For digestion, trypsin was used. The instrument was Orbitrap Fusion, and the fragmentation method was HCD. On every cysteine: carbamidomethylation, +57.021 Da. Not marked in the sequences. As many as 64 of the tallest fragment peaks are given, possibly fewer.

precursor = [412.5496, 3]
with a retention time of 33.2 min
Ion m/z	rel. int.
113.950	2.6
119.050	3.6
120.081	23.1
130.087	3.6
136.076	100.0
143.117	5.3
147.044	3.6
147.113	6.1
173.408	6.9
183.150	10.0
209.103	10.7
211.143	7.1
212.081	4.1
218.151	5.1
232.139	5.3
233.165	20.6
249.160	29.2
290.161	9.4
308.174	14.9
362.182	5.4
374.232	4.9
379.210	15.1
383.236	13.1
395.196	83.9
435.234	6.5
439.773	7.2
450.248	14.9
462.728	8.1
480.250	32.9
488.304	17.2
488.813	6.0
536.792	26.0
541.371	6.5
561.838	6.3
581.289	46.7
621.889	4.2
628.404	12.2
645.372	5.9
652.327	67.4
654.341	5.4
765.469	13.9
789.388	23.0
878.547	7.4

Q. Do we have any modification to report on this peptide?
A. None to report.

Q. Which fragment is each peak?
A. [(120.081, "imm. F"), (136.076, "imm. Y"), (209.103, "internal-HA"), (232.139, "y2"), (249.160, "a2"), (308.174, "internal-GIH"), (362.182, "y3-NH3"), (379.210, "y3"), (395.196, "y7(2+)"), (450.248, "y4"), (480.250, "y9(2+)"), (536.792, "y10(2+)"), (581.289, "y5"), (652.327, "y6"), (789.388, "y7")]

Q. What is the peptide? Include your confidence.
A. YLGIHAMAFGR
Confidence in the match: 99%
Another precursor seems to contribute: IFPIHSPIIAK [z=3] - y1 147.113, y2 218.151, y5 541.371, y6 628.404, y7 765.469, y8 878.547